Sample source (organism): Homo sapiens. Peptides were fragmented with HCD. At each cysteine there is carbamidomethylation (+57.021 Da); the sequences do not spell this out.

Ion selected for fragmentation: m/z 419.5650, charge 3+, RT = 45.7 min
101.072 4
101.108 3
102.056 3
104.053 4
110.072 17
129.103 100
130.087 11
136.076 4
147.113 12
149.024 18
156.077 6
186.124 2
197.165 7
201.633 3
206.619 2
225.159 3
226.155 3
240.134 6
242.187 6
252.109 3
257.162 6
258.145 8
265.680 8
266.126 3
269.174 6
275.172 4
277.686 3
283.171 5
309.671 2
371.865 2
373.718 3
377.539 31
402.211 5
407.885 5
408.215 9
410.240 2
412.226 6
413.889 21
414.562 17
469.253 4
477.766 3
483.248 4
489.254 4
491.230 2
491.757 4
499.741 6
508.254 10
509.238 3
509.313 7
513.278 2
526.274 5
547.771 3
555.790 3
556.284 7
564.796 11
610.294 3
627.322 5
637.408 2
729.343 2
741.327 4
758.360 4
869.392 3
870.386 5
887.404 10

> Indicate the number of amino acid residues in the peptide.
Residue count: 10.

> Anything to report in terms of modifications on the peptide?
Nope.

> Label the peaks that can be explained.
y1 +K at 147.113 | y2 +Q at 275.172 | y3 +H at 412.226 | y3^2 at 206.619 | y4 +N at 526.274 | y5 +T at 627.322 | y6 +M at 758.360 | y7 +E at 887.404 | y8^2 +K at 508.254 | y9^2 +L at 564.796 | b2 +KL at 242.187 | b8^2 at 491.757 | b9^2 +Q at 555.790 | y1-18 at 129.103 | y1-17 at 130.087 | y2-18 at 257.162 | y2-17 at 258.145 | y5-17 at 610.294 | y7-18 at 869.392 | y7-17 at 870.386 | y8-17^2 at 499.741 | y9-17^2 at 556.284 | b2-17 at 225.159 | b8-17^2 at 483.248 | a1 at 101.108 | precursor-17^3 at 413.889 | imm Q at 101.072 | imm E at 102.056 | imm M at 104.053 | imm H at 110.072

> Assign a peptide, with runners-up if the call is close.
KLKEMTNHQK
Est. probability: 0.99
Alternative assignments: none

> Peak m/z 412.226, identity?
You are looking at y3 at m/z 412.226, which corresponds to the last 3 residues (HQK), charge 1+.